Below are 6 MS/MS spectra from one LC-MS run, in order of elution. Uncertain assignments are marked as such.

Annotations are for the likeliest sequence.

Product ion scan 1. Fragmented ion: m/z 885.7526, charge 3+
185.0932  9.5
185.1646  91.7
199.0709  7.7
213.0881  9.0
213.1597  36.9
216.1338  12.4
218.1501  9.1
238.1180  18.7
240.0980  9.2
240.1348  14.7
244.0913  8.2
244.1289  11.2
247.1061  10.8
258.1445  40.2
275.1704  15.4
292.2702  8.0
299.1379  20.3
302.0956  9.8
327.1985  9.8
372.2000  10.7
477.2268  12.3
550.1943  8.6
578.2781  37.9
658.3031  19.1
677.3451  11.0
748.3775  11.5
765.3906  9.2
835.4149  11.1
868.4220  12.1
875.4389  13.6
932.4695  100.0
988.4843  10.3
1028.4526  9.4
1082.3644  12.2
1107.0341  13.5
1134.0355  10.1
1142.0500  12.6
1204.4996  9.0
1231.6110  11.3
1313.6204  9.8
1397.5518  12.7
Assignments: int PS 185.0932, a2 185.1646, b2 213.1597, int EN 244.0913, y2-NH3 258.1445, y2 275.1704, y4 477.2268, y5 578.2781, y6 677.3451, y7 748.3775, y15²⁺ 765.3906, y8 835.4149, y9 932.4695, y12 1231.6110
Suggested sequence: LVC[+57.0215]SGENDNHGQIAN[+0.9840]LPSAVTSDQK
Assignment confidence: possible, 55%
Not ruled out: LVC[+57.0215]SGENDNHGQIANLPSAVTSDQK via the M+1 peak - unlikely, 25%
Observed mass: 2654.236 Da

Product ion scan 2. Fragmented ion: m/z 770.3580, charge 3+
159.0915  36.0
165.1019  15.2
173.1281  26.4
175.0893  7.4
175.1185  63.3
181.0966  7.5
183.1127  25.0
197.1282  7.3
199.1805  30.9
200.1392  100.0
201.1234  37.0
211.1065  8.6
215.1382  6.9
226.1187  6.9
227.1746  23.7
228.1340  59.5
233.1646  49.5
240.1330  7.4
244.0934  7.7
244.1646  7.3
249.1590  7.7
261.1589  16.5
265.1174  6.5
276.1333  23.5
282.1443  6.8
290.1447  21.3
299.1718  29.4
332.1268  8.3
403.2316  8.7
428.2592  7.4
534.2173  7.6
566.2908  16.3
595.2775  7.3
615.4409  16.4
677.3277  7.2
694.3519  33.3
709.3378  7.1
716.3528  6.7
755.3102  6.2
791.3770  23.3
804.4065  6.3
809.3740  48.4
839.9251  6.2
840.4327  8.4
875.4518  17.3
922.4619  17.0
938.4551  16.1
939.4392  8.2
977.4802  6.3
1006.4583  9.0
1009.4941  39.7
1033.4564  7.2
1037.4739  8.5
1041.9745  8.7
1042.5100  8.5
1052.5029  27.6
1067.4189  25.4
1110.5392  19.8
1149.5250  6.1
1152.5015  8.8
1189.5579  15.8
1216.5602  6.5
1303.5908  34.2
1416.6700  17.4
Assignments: nothing assigned
Suggested sequence: unassigned
Observed mass: 2308.052 Da

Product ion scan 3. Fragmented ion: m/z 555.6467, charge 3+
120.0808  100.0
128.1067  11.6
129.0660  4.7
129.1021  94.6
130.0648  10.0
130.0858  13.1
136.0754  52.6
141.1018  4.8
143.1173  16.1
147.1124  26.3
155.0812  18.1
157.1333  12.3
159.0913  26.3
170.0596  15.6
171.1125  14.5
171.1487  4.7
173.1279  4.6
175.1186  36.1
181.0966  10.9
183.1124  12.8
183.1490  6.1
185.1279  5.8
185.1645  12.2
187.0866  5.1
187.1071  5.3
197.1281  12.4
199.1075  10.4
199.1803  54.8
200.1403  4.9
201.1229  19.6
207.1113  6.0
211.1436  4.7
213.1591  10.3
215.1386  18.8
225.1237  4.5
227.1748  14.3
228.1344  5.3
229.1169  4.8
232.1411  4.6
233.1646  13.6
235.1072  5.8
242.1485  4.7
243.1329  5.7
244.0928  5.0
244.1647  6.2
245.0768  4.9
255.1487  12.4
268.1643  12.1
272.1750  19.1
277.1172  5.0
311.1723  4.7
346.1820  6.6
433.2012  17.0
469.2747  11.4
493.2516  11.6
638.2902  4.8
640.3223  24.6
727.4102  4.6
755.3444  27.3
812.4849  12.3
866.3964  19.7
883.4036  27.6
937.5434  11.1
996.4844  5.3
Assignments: nothing assigned
Suggested sequence: no peptide assigned
Observed mass: 1663.918 Da

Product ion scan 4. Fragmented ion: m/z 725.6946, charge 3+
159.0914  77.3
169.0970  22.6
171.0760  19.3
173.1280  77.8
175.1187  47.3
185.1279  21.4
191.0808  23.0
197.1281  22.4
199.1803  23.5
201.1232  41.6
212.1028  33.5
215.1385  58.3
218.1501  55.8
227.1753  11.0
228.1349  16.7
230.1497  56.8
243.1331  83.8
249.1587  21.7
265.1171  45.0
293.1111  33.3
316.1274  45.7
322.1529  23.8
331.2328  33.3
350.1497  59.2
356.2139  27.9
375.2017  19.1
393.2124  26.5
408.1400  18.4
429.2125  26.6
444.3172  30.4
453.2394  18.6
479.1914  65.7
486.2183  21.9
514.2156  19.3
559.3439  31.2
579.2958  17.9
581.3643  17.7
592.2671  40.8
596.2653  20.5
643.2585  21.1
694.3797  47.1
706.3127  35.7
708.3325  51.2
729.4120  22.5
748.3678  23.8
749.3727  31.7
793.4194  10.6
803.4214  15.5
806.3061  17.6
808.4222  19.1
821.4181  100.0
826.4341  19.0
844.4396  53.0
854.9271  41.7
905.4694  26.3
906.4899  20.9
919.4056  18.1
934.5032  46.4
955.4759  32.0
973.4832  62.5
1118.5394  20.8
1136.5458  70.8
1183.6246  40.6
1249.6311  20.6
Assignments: imm(W) 159.0914, y2-NH3 201.1232, y2 218.1501, b2 230.1497, y3 331.2328, b3-H2O 375.2017, b3 393.2124, int YED 408.1400, int WEL 429.2125, y4 444.3172, int YWE 479.1914, y5 559.3439, b4 579.2958, b5 708.3325, a6 793.4194, b6 821.4181, b7 934.5032
Suggested sequence: TKYWELIYEDSM[+57.0215]DLIAK
Assignment confidence: likely, 65%
Not ruled out: TKYWELIYE[+57.0215]DSMDLIAK - unlikely, 5%
Observed mass: 2174.062 Da

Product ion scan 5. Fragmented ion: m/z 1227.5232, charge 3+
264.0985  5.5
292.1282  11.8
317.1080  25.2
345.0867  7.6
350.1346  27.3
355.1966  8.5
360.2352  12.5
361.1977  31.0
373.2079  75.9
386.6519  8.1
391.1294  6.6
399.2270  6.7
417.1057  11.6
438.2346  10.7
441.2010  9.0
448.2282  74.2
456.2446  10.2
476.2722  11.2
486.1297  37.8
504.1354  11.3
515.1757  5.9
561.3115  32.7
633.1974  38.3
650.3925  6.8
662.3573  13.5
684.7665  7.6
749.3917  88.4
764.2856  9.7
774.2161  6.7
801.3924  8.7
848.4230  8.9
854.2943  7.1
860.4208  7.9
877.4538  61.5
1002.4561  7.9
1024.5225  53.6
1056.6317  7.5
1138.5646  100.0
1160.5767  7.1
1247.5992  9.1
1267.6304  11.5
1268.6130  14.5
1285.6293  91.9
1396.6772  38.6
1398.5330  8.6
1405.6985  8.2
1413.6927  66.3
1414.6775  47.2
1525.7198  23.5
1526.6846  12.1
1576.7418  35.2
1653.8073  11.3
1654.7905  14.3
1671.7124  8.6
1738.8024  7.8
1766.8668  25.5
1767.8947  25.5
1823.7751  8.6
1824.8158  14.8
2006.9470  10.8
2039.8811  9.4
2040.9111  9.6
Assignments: int YQ 292.1282, b3 317.1080, y2 361.1977, int C[+57.0215]ET 391.1294, y3 448.2282, y4 561.3115, y5 662.3573, y6 749.3917, b7 854.2943, y7-NH3 860.4208, y7 877.4538, y8 1024.5225, y9 1138.5646, y10-H2O 1267.6304, y10-NH3 1268.6130, y10 1285.6293, y11-NH3 1396.6772, b11 1398.5330, y11 1413.6927, y12 1576.7418, y16 2039.8811
Suggested sequence: SNDC[+57.0215]ETFWDKDQLTDSC[+57.0215]YQFNFQSTLSWR via the M+2 peak
Assignment confidence: probable, 90%
Not ruled out: SNDC[+57.0215]ETFWDKDQ[+0.9840]LTDSC[+57.0215]YQFNFQSTLSWR via the M+1 peak - unlikely, 10%
Calculated mass: 3677.5464 Da
Source protein: C-type mannose receptor 2 (MRC2, Q9UBG0)
Observed mass: 3679.548 Da (M+2 peak)
Order not shown by the fragments: S1-D3, C4-F7, W8-D11, Q12-L13, T14-C17, W28-R29

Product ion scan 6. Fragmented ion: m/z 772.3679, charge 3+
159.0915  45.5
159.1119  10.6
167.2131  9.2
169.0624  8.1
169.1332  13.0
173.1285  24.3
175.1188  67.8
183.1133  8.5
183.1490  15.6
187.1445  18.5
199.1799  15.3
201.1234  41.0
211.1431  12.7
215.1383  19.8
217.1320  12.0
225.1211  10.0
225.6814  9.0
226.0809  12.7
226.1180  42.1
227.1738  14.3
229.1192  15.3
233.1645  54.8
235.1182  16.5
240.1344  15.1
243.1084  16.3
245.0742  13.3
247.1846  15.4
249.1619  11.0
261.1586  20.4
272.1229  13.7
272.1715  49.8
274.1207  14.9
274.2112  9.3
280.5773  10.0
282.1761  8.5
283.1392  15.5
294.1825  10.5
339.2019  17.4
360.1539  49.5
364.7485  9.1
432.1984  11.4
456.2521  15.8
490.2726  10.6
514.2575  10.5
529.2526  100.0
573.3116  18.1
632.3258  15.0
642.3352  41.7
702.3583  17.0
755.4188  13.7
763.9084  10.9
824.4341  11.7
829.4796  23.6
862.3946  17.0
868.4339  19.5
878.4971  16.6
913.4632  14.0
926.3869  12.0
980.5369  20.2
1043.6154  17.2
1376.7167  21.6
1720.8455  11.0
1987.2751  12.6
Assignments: imm(W) 159.0915, y1 175.1188, int AGP 226.1180, int GPQ 283.1392, int PQI 339.2019, y3 432.1984, y4 529.2526, y5 642.3352, y6 755.4188, y8 980.5369
Suggested sequence: C[+57.0215]DSDC[+57.0215]LWVGLAGPQILPPC[+57.0215]R via the M+1 peak
Assignment confidence: probable, 90%
Calculated mass: 2313.0704 Da
Source protein: DNA damage-binding protein 2 (DDB2, Q92466)
Observed mass: 2314.082 Da (M+1 peak)
Order not shown by the fragments: C1-G12, P13-Q14, P18-C19

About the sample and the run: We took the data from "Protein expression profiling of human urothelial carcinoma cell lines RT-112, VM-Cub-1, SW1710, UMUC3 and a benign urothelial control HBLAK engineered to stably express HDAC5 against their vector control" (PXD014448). Derived from Homo sapiens. Conditions of this sample: strain: HBLAK; material: cultured cells; genotype: empty vector control; health: benign urothelial; medium: CnT-Prime epithelial culture medium. Digest: trypsin. Setup: Q Exactive, HCD.